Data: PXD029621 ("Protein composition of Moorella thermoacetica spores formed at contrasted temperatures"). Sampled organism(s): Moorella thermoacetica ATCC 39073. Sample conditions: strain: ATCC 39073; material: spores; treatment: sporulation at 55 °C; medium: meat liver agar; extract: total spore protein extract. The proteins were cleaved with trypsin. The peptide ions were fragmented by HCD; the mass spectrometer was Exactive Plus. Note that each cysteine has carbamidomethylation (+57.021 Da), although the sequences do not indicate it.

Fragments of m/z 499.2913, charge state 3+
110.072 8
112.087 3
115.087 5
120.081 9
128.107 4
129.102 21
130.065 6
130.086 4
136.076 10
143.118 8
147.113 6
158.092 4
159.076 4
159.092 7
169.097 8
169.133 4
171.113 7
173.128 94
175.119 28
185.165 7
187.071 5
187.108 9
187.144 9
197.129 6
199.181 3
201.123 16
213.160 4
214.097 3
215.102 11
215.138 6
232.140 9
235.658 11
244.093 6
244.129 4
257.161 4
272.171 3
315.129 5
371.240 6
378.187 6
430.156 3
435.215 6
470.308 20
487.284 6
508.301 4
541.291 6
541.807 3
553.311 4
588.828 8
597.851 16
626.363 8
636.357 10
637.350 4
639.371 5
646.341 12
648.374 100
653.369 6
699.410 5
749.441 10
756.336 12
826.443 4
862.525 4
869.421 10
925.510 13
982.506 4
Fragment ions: y1 at 175.119, y4 at 470.308, y4^2+ at 235.658, y7 at 699.410, y9 at 925.510, y11^2+ at 597.851, y12^2+ at 648.374, b2 at 201.123, y1-NH3 at 158.092, y2-NH3 at 257.161, y12-H2O^2+ at 639.371, a2 at 173.128, GT internal at 159.076, AP internal at 169.097, PV-CO internal at 169.133, EG internal at 187.071, LT-CO internal at 187.144, PV internal at 197.129, LT internal at 215.138, TLR internal at 371.240, immonium R-NH3 at 112.087
ID: SLTLRPEGTAPVVR (90%)
Mods: none
Formula: C65H114N20O20
Calculated mass: 1494.8518 Da
Mass error: +0.2 ppm
Observed mass: 1494.852 Da
Residues whose order the peaks leave open: S1-L2, L4-R5, P6-E7, G8-A10, P11-V13